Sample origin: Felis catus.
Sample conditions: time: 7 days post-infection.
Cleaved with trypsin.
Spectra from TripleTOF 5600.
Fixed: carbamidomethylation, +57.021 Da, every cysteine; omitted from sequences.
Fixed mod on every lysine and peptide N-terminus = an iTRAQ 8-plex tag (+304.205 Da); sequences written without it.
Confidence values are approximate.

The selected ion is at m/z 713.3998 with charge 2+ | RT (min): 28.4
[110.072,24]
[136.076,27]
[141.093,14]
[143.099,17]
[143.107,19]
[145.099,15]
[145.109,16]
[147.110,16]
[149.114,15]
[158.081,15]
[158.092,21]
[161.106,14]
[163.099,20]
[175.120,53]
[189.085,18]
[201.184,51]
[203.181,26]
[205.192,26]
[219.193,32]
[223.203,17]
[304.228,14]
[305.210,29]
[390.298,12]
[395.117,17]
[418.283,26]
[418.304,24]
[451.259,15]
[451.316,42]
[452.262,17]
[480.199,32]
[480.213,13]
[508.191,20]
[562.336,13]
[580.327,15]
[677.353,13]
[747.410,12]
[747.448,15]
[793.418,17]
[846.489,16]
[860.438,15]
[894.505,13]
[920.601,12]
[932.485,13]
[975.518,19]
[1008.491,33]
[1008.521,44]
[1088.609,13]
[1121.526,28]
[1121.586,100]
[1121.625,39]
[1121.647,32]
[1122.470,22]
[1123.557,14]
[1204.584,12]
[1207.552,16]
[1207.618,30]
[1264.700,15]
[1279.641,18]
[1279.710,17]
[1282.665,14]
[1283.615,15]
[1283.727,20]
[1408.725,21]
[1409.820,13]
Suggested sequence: LNTNVELYR (confident)
Modified residues: only the fixed ones; Monoisotopic mass: 1424.7930 Da; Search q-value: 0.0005; Taxon: Felis catus; Precursor neutral mass: 1424.785 Da
Annotated peaks:
* 136.076 = Imm-Y
* 158.092 = y(1)-NH3
* 175.120 = y(1)
* 305.210 = intact tag
* 390.298 = a(1)
* 418.304 = b(1)
* 451.259 = y(3)
* 793.418 = y(6)
* 846.489 = b(5)
* 1008.521 = y(8)
* 1088.609 = b(7)